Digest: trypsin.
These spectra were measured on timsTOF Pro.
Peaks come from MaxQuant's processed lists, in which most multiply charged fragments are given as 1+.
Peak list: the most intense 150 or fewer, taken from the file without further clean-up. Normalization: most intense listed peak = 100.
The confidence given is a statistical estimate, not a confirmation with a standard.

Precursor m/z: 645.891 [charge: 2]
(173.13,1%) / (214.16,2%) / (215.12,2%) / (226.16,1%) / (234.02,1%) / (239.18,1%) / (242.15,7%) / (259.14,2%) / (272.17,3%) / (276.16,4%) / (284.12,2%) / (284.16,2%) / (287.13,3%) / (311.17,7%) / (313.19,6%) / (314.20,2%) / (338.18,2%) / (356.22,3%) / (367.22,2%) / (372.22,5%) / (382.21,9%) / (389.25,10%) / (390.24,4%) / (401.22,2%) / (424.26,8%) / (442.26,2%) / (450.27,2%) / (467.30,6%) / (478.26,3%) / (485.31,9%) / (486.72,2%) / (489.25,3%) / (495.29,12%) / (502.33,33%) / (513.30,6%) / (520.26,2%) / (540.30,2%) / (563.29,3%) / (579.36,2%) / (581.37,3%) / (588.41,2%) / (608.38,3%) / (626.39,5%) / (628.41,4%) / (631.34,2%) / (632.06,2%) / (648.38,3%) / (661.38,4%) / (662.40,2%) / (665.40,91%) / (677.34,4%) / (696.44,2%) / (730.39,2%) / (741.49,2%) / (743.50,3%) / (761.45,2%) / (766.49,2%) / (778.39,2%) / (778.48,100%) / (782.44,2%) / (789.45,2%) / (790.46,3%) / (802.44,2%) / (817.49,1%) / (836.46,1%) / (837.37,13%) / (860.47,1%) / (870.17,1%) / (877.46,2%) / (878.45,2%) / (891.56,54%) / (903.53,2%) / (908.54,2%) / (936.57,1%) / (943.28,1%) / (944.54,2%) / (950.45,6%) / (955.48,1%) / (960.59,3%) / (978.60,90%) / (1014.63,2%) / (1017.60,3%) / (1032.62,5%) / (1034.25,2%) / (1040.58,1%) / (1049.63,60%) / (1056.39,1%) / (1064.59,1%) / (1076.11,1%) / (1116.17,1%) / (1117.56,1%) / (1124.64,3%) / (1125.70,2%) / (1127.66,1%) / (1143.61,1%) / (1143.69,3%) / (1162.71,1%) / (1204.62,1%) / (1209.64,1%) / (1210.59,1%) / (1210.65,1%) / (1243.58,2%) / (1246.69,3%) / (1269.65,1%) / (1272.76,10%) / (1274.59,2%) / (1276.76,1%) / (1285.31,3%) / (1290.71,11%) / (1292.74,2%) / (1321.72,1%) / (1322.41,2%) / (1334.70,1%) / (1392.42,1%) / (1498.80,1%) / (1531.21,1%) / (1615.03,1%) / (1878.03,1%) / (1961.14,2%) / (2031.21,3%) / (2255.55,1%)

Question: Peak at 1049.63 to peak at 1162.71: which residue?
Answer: With a residue mass of 113.08, leucine or isoleucine (L/I) matches the gap of 113.08.

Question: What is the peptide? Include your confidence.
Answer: AGIASLLYLLTR
Assignment confidence: confident, 99%

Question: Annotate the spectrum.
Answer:
y(6): 778.48
y(5): 665.40
y(8): 978.60
y(9): 1049.63
y(7): 891.56
y(4): 502.33
b(6)-H2O: 495.29
y(3): 389.25
b(5)-H2O: 382.21
y(4)-NH3: 485.31
b(3): 242.15
b(4): 313.19
b(6): 513.30
y(3)-NH3: 372.22
b(7): 626.39
internal LLY: 390.24
y(2): 276.16
y(8)-H2O: 960.59
b(7)-H2O: 608.38
internal SLL: 314.20
b(8): 789.45
y(2)-NH3: 259.14
y(6)-NH3: 761.45
y(10): 1162.71